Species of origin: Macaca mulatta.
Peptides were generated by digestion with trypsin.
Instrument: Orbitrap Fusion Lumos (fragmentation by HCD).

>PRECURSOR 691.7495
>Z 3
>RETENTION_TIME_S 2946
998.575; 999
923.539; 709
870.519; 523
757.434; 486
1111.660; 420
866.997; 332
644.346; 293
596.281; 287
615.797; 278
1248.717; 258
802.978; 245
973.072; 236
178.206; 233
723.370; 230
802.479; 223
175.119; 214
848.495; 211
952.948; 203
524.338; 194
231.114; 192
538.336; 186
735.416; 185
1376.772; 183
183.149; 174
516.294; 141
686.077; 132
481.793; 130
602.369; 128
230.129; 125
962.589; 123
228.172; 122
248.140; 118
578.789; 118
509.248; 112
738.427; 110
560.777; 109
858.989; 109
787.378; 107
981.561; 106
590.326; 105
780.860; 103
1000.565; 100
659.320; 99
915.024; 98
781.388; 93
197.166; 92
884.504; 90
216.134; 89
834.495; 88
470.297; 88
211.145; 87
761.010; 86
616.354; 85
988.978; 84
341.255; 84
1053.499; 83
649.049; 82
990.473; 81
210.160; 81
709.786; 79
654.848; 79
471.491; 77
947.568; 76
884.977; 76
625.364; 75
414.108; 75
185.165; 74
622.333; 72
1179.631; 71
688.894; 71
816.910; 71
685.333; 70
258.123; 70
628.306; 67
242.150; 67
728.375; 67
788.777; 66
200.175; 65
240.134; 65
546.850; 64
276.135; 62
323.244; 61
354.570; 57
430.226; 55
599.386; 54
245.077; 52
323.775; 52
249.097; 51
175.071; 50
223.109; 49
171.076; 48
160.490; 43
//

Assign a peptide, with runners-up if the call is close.
KVIEKVQHIQLLQQNVR
Confidence in the match: 0.99

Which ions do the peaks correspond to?
* 175.119 = y1
* 516.294 = y4
* 644.346 = y5
* 757.434 = y6
* 870.519 = y7
* 998.575 = y8
* 1111.660 = y9
* 1248.717 = y10
* 1376.772 = y11
* 688.894 = y11++
* 738.427 = y12++
* 802.479 = y13++
* 866.997 = y14++
* 923.539 = y15++
* 973.072 = y16++
* 649.049 = y16+++
* 228.172 = b2
* 341.255 = b3
* 470.297 = b4
* 962.589 = b8
* 481.793 = b8++
* 538.336 = b9++
* 602.369 = b10++
* 981.561 = y8-NH3
* 616.354 = y10-NH3++
* 915.024 = y15-NH3++
* 210.160 = b2-H2O
* 211.145 = b2-NH3
* 323.244 = b3-H2O
* 834.495 = b14-H2O++
* 200.175 = a2
* 686.077 = p-NH3+++
* 242.150 = int. IQ
* 802.978 = y13++ isotope